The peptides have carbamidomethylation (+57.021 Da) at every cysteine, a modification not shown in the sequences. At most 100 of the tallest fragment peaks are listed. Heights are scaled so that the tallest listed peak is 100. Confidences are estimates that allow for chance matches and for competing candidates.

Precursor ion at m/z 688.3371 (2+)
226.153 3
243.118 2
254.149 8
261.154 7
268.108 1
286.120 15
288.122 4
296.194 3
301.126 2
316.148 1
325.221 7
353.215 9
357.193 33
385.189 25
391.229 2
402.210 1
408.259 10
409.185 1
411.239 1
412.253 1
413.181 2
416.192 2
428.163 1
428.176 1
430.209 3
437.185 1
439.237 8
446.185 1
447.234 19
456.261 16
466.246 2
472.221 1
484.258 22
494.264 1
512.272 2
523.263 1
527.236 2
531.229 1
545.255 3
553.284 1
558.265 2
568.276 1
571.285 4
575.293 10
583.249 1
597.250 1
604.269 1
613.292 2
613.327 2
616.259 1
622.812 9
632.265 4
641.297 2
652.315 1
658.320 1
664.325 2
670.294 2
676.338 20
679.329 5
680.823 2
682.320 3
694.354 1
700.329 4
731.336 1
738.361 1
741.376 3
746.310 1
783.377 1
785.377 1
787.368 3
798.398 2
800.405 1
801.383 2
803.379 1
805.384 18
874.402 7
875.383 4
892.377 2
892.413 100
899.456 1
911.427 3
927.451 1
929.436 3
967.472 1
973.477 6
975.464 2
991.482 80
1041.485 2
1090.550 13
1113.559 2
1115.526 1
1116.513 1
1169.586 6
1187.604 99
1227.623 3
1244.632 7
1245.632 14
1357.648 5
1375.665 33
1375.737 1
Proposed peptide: MGPVVSETQWNK
Confidence: 0.99
Theoretical neutral mass: 1374.6602 Da; Precursor mass error: -0.4 ppm; Share of listed intensity explained: 83%; Protein: Aldehyde dehydrogenase (CCNA_00424, A0A0H3C6U9); Observed mass: 1374.660 Da
Fragment ions: internal-GPV 254.15 | y2 261.15 | b3-H2O 268.11 | b3 286.12 | internal-PVV 296.19 | internal-WN 301.13 | internal-VSE 316.15 | internal-GPVV 353.22 | a4 357.19 | b4 385.19 | internal-TQW 416.19 | y3-NH3 430.21 | internal-SETQ 446.19 | y3 447.23 | a5 456.26 | b5-H2O 466.25 | b5 484.26 | internal-PVVSE 512.27 | b6-H2O 553.28 | y4-NH3 558.27 | b6 571.29 | y4 575.29 | y11++ 622.81 | y5-H2O 658.32 | y5 676.34 | precursor-H2O++ 679.33 | b7-H2O 682.32 | b7 700.33 | b8-H2O 783.38 | y6-H2O 787.37 | b8 801.38 | y6 805.38 | y7-H2O 874.40 | y7-NH3 875.38 | y7 892.41 | b9-H2O 911.43 | b9 929.44 | y8-H2O 973.48 | y8 991.48 | y9 1090.55 | b10 1115.53 | y10-H2O 1169.59 | y10 1187.60 | y11 1244.63 | precursor 1375.67

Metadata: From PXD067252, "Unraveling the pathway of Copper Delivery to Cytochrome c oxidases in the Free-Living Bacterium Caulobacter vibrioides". The sample material stems from Caulobacter vibrioides NA1000. Conditions of this sample: strain: NA1000; material: whole cells. enzyme=trypsin. Measured on timsTOF Pro.